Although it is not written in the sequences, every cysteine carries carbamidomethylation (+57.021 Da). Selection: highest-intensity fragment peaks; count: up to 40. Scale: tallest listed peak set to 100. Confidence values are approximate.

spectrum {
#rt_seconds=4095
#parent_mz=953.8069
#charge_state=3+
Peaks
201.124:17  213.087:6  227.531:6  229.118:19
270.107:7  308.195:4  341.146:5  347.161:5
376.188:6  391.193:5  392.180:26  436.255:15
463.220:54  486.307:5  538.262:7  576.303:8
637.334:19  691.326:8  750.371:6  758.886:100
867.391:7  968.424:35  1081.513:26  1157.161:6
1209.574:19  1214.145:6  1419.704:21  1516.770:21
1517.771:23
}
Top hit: DIYAIDLQAGPDAPPLQLTDDVFSER (prob. 99%)
Error: +0.5 ppm | Backbone bonds with an ion: 14 of 25 | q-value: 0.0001 | Protein's organism: Myxococcus xanthus | Neutral mass: 2858.399 Da
Fragment annotation: y3 = 391.193; y4 = 538.262; y5 = 637.334; y7 = 867.391; y8 = 968.424; y9 = 1081.513; y10 = 1209.574; y12 = 1419.704; y13 = 1516.770; y13²⁺ = 758.886; b2 = 229.118; b3 = 392.180; b4 = 463.220; b5 = 576.303; b6 = 691.326; y13-NH3²⁺ = 750.371; a2 = 201.124; int(PD) = 213.087; int(GPD) = 270.107; int(PPL) = 308.195; int(AGPD) = 341.146; int(PPLQ) = 436.255; y13+i = 1517.771

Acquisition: The sample was prepared from Myxococcus xanthus DK 1622. The sample: strain: DK1622 derivative. Protease: trypsin. The spectra were recorded on Q Exactive.